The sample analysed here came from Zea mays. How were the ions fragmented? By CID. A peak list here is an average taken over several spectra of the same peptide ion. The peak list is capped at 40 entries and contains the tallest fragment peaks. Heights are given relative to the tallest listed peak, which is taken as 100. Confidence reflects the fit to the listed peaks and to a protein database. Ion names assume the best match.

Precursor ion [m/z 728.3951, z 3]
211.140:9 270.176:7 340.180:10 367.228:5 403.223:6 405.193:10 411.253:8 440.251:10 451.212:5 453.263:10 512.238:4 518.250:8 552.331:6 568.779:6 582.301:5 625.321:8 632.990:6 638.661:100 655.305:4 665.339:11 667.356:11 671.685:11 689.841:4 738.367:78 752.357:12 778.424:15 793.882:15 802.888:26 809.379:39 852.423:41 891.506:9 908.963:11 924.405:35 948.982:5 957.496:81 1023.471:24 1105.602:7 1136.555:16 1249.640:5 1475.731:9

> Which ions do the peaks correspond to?
- 211.140: int(PI)
- 270.176: b3
- 340.180: int(PEI)
- 367.228: b4
- 403.223: y3
- 405.193: y7(2+)
- 453.263: int(PEIL)
- 512.238: y9(2+)
- 518.250: y4
- 552.331: int(PEILV)
- 568.779: y10(2+)
- 625.321: y11(2+)
- 638.661: y17(3+)
- 655.305: y5
- 665.339: int(PIVEPE)
- 667.356: int(PEILVD)
- 671.685: y18(3+)
- 689.841: y12(2+)
- 738.367: y13(2+)
- 752.357: y6
- 793.882: y14-H2O(2+)
- 802.888: y14(2+)
- 809.379: y7
- 852.423: y15(2+)
- 908.963: y16(2+)
- 924.405: y8
- 948.982: y17-NH3(2+)
- 957.496: y17(2+)
- 1023.471: y9
- 1136.555: y10
- 1249.640: y11
- 1475.731: y13

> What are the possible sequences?
GLVPIVEPEILVDGPHDIDR
Assignment confidence: 0.99
Competing matches: none close